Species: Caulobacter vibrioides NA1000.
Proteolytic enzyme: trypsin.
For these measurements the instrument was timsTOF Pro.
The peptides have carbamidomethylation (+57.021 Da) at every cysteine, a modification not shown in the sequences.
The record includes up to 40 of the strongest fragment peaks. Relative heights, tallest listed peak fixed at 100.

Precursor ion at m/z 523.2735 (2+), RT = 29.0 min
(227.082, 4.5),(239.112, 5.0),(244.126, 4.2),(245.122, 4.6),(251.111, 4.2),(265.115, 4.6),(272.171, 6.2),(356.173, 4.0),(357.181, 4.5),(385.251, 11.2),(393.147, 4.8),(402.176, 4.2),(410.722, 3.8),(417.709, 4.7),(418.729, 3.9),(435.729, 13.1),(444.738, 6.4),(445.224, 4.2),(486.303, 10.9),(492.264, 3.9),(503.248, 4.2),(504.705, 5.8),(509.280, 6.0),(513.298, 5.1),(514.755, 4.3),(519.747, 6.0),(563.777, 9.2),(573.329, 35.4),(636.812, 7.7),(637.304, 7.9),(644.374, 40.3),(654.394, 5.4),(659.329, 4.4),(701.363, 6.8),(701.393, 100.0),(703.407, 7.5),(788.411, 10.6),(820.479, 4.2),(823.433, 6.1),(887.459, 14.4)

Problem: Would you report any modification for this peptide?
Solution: No modification to report.

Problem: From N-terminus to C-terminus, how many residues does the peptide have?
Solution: Its length is 10 residues.

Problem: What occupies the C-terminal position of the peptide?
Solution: Arginine, R.

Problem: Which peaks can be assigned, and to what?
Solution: y2 +PR at 272.171 | y3 +L at 385.251 | y4 +T at 486.303 | y5 +S at 573.329 | y6 +A at 644.374 | y7 +G at 701.393 | y8 +W at 887.459 | b4 at 402.176 | y8-NH3 2+ at 435.729 | p-NH3 2+ at 514.755

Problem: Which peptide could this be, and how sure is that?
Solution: TGWGASTLPR - high, 99%

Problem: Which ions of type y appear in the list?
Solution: y2, y3, y4, y5, y6, y7 and y8.

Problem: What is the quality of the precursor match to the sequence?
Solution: From the calculated m/z, 523.2749, an error of -2.7 ppm follows.

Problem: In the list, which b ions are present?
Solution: b4.

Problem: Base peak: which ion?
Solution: m/z 701.393: y7, the last 7 residues (GASTLPR), charge 1+.